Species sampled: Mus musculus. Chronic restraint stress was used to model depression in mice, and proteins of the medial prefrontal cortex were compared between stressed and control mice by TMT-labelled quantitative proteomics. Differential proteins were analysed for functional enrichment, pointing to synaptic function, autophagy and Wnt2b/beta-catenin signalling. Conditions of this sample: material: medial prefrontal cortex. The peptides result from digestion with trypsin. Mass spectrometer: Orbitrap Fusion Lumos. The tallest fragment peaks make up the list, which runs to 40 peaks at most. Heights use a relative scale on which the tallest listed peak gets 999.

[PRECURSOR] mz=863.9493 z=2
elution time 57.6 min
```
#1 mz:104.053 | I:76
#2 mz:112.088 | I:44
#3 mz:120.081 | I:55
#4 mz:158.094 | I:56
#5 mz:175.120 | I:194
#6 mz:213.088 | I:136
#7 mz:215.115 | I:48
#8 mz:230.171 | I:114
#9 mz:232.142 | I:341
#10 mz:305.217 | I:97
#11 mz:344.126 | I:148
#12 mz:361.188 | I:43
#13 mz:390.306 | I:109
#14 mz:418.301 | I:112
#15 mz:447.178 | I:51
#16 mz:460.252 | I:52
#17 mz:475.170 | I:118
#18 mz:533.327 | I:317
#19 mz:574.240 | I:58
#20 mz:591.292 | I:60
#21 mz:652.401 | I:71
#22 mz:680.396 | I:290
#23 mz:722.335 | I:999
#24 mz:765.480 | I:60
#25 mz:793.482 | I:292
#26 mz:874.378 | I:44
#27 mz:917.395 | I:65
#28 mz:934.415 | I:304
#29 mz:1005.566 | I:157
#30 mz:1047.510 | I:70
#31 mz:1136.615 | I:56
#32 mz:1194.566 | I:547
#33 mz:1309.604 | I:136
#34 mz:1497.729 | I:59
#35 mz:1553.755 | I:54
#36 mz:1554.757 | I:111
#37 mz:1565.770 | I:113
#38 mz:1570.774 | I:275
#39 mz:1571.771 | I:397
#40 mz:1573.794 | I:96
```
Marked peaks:
  722.335 y6
  1194.566 y10
  232.142 y2
  533.327 b2
  934.415 y8
  793.482 b4
  680.396 b3
  175.120 y1
  1005.566 b6
  344.126 int(PDM)
  213.088 int(PD)
  1309.604 y11
  475.170 int(PDMM)
  418.301 b1
  390.306 a1
  305.217 cleaved tag
  104.053 immonium M
  652.401 a3
  1047.510 y9
  917.395 y8-NH3
  591.292 y5
  574.240 int(PDMMV)
  1136.615 b7
  158.094 y1-NH3
  120.081 immonium F
  460.252 y4
  215.115 y2-NH3
  112.088 immonium R-NH3
  361.188 y3
Best candidate: (+304.21)-LDFLPDMMVEGR
Confidence: 0.99
Modifications: a TMTpro tag on the N-terminus
Chemical formula: C70[13C]7H124N16[15N]2O22S2
Protein: CUGBP, Elav-like family member 2 (Celf2, A0AAA9WVX7)
Location: 7-18
Protein's organism: Mus musculus
Measured neutral mass: 1725.884 Da
Order taken from the database: P5-D6